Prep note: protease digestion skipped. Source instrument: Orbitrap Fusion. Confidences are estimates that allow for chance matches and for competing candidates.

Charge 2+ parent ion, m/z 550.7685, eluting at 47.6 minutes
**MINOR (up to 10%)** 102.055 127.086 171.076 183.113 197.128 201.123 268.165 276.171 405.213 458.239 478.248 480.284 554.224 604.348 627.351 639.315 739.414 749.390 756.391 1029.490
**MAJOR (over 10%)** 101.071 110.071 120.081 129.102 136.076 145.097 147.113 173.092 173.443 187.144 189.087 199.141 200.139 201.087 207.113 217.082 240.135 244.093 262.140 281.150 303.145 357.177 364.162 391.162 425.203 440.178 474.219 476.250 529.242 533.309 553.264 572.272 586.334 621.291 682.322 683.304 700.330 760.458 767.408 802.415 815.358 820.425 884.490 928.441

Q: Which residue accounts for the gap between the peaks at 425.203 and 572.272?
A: A difference of 147.069 is observed; it matches phenylalanine (F), residue mass 147.068.

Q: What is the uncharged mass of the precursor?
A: The m/z less the proton mass (1.00728), all multiplied by 2, is 1099.522 Da.

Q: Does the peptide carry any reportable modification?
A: No.

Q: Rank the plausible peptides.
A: ATLDQFYDK (confidence 99%)

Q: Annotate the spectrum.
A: 815.358 -> y6+ | 129.102 -> y1-H2O+ | 928.441 -> y7+ | 136.076 -> immonium Y | 700.330 -> y5+ | 572.272 -> y4+ | 425.203 -> y3+ | 145.097 -> a2+ | 683.304 -> y5-NH3+ | 173.092 -> b2+ | 262.140 -> y2+ | 391.162 -> int(DQF) | 357.177 -> int(LDQ) | 147.113 -> y1+ | 120.081 -> immonium F | 682.322 -> y5-H2O+ | 101.071 -> immonium Q | 268.165 -> b3-H2O+ | 1029.490 -> y8+ | 554.224 -> int(DQFY)
Likely also present: SEKEFKAYV [z=2] - 217.082 -> b2+ | 281.150 -> y2+ | 474.219 -> b4+ | 480.284 -> y4+ | 621.291 -> b5+ | 627.351 -> y5+ | 756.391 -> y6+ | 820.425 -> b7+ | 884.490 -> y7+